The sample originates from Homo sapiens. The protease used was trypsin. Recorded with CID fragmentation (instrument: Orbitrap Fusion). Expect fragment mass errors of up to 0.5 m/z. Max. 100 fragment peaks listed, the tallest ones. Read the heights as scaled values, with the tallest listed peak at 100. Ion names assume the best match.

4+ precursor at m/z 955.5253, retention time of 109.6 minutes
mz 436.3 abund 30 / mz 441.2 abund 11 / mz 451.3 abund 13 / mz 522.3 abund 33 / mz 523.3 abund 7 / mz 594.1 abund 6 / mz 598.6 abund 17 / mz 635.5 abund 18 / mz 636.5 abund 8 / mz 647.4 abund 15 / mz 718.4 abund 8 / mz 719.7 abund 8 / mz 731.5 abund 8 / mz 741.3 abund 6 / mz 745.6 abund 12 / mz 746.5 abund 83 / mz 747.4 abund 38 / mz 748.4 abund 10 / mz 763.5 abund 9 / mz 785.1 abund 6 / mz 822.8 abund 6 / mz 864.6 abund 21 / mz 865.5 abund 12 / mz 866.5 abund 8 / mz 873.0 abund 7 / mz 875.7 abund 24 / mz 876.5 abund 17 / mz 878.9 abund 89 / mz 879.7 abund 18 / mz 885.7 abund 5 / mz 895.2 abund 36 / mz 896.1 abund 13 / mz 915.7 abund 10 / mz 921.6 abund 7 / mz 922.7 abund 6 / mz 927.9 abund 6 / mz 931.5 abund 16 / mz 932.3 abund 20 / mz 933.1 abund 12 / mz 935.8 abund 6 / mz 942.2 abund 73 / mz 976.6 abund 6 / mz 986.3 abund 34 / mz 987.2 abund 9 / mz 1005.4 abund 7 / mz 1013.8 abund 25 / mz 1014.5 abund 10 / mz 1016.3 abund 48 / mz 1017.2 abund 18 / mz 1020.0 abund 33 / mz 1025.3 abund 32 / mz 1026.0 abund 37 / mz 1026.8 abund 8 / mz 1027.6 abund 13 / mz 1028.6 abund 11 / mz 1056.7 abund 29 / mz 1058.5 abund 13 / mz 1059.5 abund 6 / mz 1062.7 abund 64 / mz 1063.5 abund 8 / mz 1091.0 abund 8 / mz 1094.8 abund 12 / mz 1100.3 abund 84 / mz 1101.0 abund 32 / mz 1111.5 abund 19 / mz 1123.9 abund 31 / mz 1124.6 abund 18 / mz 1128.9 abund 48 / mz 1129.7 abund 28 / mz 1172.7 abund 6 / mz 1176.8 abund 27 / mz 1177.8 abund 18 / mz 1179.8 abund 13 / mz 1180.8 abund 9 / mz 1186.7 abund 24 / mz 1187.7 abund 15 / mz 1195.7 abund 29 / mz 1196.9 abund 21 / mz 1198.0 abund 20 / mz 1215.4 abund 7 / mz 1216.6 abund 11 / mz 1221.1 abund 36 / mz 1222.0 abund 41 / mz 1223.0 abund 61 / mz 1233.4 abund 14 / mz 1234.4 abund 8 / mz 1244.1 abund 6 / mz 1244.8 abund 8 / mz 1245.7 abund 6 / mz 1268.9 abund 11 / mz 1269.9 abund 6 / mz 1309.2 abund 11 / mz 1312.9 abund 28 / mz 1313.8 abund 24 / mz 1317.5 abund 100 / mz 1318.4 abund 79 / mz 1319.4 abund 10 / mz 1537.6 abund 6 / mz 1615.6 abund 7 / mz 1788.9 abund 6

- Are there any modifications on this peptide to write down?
  Yes, the following: a TMTpro tag on the N-terminus, a TMTpro tag on K13 and a TMTpro tag on K26.

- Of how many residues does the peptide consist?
  Residues: 26.

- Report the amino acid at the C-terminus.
  Lysine (K).

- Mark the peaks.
  436.3: b1, 451.3: y1, 522.3: y2, 523.3: y2 M+1, 598.6: y8^2, 635.5: y3, 636.5: y3 M+1, 647.4: b3, 718.4: a4, 731.5: y10^2, 741.3: y14^3, 746.5: b4, 747.4: b4 M+1, 763.5: y4, 785.1: y15^3, 864.6: y5, 865.5: y5 M+1, 875.7: b18^3, 878.9: y18^3, 895.2: y13^2, 986.3: b21^3, 1016.3: b13^2, 1025.3: y22^3, 1027.6: y6, 1058.5: b7, 1059.5: b7 M+1, 1100.3: b24^3, 1111.5: y14^2, 1123.9: b25^3, 1128.9: y25^3, 1176.8: y15^2, 1179.8: b16^2, 1186.7: b8, 1187.7: b8 M+1, 1195.7: y8, 1196.9: y8 M+1, 1233.4: y16^2, 1244.1: b17^2, 1268.9: y17^2, 1312.9: b18^2, 1317.5: y18^2, 1537.6: y22^2, 1788.9: y13

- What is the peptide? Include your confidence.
  [TMTpro]-MPNVPNTQPAIMK[TMTpro]PTEEHPAYTQIAK[TMTpro]
How sure: 99%

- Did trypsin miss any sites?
  Zero.

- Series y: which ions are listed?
  y1, y2, y3, y4, y5, y6, y8, y10, y13, y14, y15, y16, y17, y18, y22 and y25.

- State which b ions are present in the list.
  b1, b3, b4, b7, b8, b13, b16, b17, b18, b21, b24 and b25.

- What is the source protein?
  Secretory carrier-associated membrane protein 1 (SCAMP1, O15126), residues 53 to 78.